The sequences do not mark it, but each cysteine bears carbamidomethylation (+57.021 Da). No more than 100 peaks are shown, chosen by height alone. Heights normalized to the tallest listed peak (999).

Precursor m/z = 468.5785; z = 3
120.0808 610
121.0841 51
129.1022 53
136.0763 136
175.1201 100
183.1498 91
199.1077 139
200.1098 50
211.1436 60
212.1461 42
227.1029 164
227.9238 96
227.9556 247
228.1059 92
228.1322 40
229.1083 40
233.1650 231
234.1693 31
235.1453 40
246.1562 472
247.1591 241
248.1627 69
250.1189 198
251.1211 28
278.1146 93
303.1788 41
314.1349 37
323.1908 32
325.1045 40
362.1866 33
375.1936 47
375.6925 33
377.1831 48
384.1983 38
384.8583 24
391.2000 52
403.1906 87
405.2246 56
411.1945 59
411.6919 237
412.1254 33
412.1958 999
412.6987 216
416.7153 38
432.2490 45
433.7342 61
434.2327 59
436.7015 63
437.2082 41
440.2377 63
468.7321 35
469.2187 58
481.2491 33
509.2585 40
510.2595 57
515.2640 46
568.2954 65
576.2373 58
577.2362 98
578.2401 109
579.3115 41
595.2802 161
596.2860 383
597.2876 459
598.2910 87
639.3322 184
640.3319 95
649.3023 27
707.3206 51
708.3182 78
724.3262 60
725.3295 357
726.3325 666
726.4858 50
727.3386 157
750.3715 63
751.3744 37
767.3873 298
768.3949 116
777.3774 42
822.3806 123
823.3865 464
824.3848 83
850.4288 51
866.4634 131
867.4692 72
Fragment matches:
- y1 +R, 175.1201
- y2 +Q, 303.1788
- y3 +H, 440.2377
- y4 +Q, 568.2954
- y5 +A, 639.3322
- y6 +Q, 767.3873
- y6^2+, 384.1983
- y7 +V, 866.4634
- y7^2+, 433.7342
- y8^2+ +Y, 515.2640
- y6-NH3, 750.3715
- a2, 233.1650
- internal-NYV, 377.1831
- internal-LNY, 391.2000
- immonium F, 120.0808
- immonium Y, 136.0763
- immonium F iso1, 121.0841
- a2 iso1, 234.1693
- y7^2+ iso1, 434.2327
- y5 iso1, 640.3319
- y6-NH3 iso1, 751.3744
- y6 iso1, 768.3949
- y7 iso1, 867.4692
Interpretation: FLNYVQAQHQR
Conf.: 99%
Modified residues: none
Elemental formula: C63H94N20O17
Calculated mass: 1402.7106 Da
Error: +2.2 ppm
Cleavages seen: 8 of 10
Source protein: 2-methoxy-6-polyprenyl-1,4-benzoquinol methylase, mitochondrial (Coq5, G5B770)
Residues: 124-134
Species: Heterocephalus glaber
Order not fixed by the main ion series: F1-N3

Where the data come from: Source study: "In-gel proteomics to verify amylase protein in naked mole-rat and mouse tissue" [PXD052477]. Species listed for the study: Mus musculus and Heterocephalus glaber. Sample conditions: extract: in-gel tryptic digest. The protease here was trypsin. Fragmentation by HCD; spectra measured on Orbitrap Exploris 480.